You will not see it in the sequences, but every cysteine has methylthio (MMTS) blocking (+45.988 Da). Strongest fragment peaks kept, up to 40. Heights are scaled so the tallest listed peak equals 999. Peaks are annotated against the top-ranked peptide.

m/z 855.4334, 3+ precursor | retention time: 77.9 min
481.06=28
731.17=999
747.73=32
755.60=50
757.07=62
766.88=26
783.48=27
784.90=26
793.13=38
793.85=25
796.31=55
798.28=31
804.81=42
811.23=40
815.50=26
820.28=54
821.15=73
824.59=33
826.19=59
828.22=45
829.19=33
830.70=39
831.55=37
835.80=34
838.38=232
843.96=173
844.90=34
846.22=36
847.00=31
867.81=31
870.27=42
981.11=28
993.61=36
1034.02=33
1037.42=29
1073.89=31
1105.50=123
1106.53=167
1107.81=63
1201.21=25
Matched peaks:
481.06	y4
796.31	y7 +DTV
1105.50	y22^2+
Proposed peptides:
  NLQIAQGTPGGLITYGAIDTVNCAK - 0.90
PTMs: only the fixed ones | Formula: C110H182N30O36S2 | Protein match: Aspartic protease 1 (asp-1, G5EEI4) | Species: Caenorhabditis elegans | Measured neutral mass: 2563.278 Da

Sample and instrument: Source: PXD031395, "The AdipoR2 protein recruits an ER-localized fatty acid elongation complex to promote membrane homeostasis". Species in the dataset: Caenorhabditis elegans and Homo sapiens. Proteins were cut into peptides with trypsin. Peptide fragmentation: CID. Fragments were measured at unit resolution, so match them within 0.5 m/z.